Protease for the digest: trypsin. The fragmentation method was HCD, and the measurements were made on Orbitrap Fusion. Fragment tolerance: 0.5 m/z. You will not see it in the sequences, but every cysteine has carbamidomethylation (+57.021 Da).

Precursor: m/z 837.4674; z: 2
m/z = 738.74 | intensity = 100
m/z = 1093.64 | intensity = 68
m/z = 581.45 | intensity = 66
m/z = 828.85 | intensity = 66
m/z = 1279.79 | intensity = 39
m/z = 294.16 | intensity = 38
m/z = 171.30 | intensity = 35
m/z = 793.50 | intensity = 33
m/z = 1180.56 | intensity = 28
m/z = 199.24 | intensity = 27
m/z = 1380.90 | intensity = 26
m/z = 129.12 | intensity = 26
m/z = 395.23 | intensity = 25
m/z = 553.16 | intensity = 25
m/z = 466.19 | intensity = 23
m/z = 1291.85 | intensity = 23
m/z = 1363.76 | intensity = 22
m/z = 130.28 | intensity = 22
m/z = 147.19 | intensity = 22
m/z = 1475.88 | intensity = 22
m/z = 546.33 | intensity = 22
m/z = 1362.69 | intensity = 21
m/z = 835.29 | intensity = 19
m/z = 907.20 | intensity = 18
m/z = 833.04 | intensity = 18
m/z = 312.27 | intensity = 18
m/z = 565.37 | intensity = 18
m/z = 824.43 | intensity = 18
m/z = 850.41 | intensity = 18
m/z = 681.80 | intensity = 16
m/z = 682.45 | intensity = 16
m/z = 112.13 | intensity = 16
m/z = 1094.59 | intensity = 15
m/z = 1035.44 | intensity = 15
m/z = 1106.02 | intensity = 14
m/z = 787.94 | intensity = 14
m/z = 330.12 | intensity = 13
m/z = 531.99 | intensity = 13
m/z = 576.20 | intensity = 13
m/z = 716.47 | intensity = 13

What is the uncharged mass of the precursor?
The m/z less the proton mass (1.00728), all multiplied by 2, is 1672.920 Da.

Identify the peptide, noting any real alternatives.
1. VVIAGEVRGPDSVTFK, probability 99%

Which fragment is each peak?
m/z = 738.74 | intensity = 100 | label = y(14)²⁺
m/z = 1093.64 | intensity = 68 | label = b(11)
m/z = 581.45 | intensity = 66 | label = y(5)
m/z = 828.85 | intensity = 66 | label = precursor-H2O²⁺
m/z = 1279.79 | intensity = 39 | label = b(13)
m/z = 294.16 | intensity = 38 | label = y(2)
m/z = 171.30 | intensity = 35 | label = a(2)
m/z = 793.50 | intensity = 33 | label = y(7)
m/z = 1180.56 | intensity = 28 | label = ?
m/z = 199.24 | intensity = 27 | label = b(2)
m/z = 1380.90 | intensity = 26 | label = b(14)
m/z = 129.12 | intensity = 26 | label = y(1)-H2O
m/z = 395.23 | intensity = 25 | label = y(3)
m/z = 553.16 | intensity = 25 | label = ?
m/z = 466.19 | intensity = 23 | label = ?
m/z = 1291.85 | intensity = 23 | label = y(12)
m/z = 1363.76 | intensity = 22 | label = b(14)-NH3
m/z = 130.28 | intensity = 22 | label = ?
m/z = 147.19 | intensity = 22 | label = y(1)
m/z = 1475.88 | intensity = 22 | label = y(14)
m/z = 546.33 | intensity = 22 | label = ?
m/z = 1362.69 | intensity = 21 | label = y(13)
m/z = 835.29 | intensity = 19 | label = ?
m/z = 907.20 | intensity = 18 | label = ?
m/z = 833.04 | intensity = 18 | label = ?
m/z = 312.27 | intensity = 18 | label = b(3)
m/z = 565.37 | intensity = 18 | label = ?
m/z = 824.43 | intensity = 18 | label = ?
m/z = 850.41 | intensity = 18 | label = y(8)
m/z = 681.80 | intensity = 16 | label = ?
m/z = 682.45 | intensity = 16 | label = ?
m/z = 112.13 | intensity = 16 | label = ?
m/z = 1094.59 | intensity = 15 | label = b(11)+i
m/z = 1035.44 | intensity = 15 | label = ?
m/z = 1106.02 | intensity = 14 | label = ?
m/z = 787.94 | intensity = 14 | label = y(15)²⁺
m/z = 330.12 | intensity = 13 | label = ?
m/z = 531.99 | intensity = 13 | label = ?
m/z = 576.20 | intensity = 13 | label = ?
m/z = 716.47 | intensity = 13 | label = ?

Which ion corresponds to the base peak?
Peak at m/z 738.74, assigned y(14)²⁺: the last 14 residues (IAGEVRGPDSVTFK), charge 2+.

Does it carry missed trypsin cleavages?
The chain stayed uncut after R8, which makes 1.